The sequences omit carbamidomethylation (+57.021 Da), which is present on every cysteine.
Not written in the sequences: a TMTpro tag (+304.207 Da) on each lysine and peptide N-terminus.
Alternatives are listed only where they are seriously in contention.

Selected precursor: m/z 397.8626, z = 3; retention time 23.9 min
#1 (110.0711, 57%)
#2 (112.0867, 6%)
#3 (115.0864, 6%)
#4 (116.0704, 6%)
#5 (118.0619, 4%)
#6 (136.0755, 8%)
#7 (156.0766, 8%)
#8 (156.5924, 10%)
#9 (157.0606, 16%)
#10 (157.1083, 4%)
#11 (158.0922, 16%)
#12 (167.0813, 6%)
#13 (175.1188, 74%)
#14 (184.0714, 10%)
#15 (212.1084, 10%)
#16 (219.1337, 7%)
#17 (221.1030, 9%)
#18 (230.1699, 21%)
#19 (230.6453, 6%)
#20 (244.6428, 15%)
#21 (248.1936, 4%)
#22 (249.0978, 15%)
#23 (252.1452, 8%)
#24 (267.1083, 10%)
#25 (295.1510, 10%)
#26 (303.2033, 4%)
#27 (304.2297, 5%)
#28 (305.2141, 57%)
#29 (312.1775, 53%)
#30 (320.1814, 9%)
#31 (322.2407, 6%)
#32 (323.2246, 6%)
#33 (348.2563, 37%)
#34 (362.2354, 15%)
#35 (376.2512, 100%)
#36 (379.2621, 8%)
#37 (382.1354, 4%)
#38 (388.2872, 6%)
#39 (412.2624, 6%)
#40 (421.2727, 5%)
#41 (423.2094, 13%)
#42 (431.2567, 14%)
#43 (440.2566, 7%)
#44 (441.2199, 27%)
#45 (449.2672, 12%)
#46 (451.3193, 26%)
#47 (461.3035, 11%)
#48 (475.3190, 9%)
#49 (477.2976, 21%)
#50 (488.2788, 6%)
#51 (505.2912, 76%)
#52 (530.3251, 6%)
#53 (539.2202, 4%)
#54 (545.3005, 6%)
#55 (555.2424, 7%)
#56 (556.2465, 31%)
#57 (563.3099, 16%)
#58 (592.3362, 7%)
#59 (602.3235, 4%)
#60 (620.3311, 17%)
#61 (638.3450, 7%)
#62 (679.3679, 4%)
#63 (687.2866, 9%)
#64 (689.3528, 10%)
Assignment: AEMDEHR, probability 99%
Mods: only the fixed ones
Formula: C42[13C]7H79N13[15N]2O17S
Error: -1.2 ppm
Intensity explained: 63%
Bond coverage: 6 of 6
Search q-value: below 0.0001
Fragment annotation: 110.0711 is H immonium | 112.0867 is R-NH3 immonium | 156.5924 is y2²⁺ | 157.1083 is y1-H2O | 158.0922 is y1-NH3 | 175.1188 is y1 | 212.1084 is y3-H2O²⁺ | 249.0978 is internal-EH-H2O | 267.1083 is internal-EH | 295.1510 is y2-NH3 | 305.2141 is tag ion | 312.1775 is y2 | 348.2563 is a1 | 376.2512 is b1 | 382.1354 is internal-DEH | 423.2094 is y3-H2O | 441.2199 is y3 | 477.2976 is a2 | 505.2912 is b2 | 539.2202 is y4-NH3 | 556.2465 is y4 | 687.2866 is y5

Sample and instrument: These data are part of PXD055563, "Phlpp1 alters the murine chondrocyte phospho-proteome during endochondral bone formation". The material is from Mus musculus. Sample details: material: chondrocytes; extract: total protein (unenriched); fraction: 06. The sample was digested using trypsin. Acquisition instrument: Orbitrap Fusion Lumos.